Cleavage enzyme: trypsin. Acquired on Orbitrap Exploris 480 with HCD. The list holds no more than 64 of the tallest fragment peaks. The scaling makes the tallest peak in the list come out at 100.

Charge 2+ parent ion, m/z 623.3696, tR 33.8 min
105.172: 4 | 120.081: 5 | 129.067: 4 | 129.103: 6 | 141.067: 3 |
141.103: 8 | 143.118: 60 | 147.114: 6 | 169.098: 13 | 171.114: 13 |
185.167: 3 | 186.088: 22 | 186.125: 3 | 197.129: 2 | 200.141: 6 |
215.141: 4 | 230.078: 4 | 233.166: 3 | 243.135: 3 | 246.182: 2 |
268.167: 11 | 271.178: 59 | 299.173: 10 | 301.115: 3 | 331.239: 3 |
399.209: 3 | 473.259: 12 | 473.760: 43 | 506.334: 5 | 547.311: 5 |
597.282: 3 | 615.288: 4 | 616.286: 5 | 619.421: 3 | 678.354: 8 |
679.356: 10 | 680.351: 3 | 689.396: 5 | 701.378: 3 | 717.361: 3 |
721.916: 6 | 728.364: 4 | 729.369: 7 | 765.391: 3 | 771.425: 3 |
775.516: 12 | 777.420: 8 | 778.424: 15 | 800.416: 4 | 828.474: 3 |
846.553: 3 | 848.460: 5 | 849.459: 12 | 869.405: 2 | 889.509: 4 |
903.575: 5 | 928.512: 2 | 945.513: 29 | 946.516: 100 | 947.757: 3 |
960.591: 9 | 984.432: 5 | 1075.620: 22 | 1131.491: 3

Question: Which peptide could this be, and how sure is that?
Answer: AVDGGAGVLFIVK (99%)

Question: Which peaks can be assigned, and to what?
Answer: imm F at 120.081; y(1)-18 at 129.103; a(2) at 143.118; y(1) at 147.114; b(2) at 171.114; internal DGG at 230.078; y(2) at 246.182; internal DGGA at 301.115; y(4) at 506.334; y(5) at 619.421; y(7) at 775.516; y(8) at 846.553; y(9) at 903.575; y(10) at 960.591; y(11) at 1075.620
Likely co-fragmented peptide: AGGIPAVMSELAK/2 at m/z 622.34, with b(2) at 129.067; b(3) at 186.088; b(4) at 299.173; y(3) at 331.239; y(5) at 547.311; y(6) at 678.354; y(7) at 777.420; y(8) at 848.460; y(9) at 945.513